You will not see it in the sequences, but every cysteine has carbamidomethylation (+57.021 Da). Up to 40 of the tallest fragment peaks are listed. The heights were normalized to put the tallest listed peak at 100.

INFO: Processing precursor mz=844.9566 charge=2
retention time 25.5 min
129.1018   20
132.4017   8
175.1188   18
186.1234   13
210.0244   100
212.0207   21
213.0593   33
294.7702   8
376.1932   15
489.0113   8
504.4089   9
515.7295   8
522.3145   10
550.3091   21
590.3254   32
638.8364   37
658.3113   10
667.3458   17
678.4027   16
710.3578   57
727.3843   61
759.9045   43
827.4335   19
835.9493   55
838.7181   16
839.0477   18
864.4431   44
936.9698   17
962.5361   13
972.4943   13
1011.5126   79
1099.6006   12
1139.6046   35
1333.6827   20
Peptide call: GLGKGHKFHHTIGGSR
Match confidence: very strong, 99%
Modifications: none
Calculated mass: 1687.9019 Da
Matched intensity: 65%
Cleavages seen: 10 of 15
Protein match: Large ribosomal subunit protein eL15 (RPL15, P61313)
Protein positions: 173-188
Measured neutral mass: 1687.899 Da
Residues the ladder does not order: G1-L2, G3-K4, T11-I12, G13-S15
Ions assigned:
y1 175.12
internal GK 186.12
y4 376.19
a6 522.31
b6 550.31
y6 590.33
y11²⁺ 638.84
y12²⁺ 667.35
b7 678.40
y7-NH3 710.36
y7 727.38
y14²⁺ 759.90
prec-H2O²⁺ 835.95
y8 864.44
b9 962.54
y9 1011.51
y10 1139.60
y12 1333.68

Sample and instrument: The sample derives from Homo sapiens. Sample details: material: lung tissue; clinical group: lung adenocarcinoma tumor; method: nanoLC-MS/MS, Q Exactive Plus, data-dependent, label-free. Proteolysis was carried out with trypsin. Peptide fragmentation: HCD.